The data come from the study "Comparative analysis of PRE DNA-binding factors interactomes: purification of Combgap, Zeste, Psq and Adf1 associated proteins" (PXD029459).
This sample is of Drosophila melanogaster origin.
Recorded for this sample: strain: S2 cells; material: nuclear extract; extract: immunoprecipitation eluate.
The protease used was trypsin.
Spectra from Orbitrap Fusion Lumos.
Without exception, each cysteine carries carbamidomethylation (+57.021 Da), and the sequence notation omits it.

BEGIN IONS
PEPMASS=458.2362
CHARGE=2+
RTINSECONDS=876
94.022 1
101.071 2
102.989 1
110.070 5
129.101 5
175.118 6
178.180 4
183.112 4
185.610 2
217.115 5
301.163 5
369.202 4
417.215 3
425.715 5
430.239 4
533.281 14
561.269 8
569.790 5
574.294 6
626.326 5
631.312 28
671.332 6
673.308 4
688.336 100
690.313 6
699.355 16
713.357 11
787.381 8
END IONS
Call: GAVGGGSGPTR - confident, 99%
Mods: none | Molecular formula: C36H62N14O14 | Monoisotopic mass: 914.4570 Da | Precursor error: +0.9 ppm | Explained intensity: 53% | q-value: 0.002 | Source protein: LD24793p (Ref1, Q9V3E7) | Observed mass: 914.458 Da
Assignments: 175.12 y1, 430.24 y4, 574.29 y6, 631.31 y7, 688.34 y8, 101.07 a2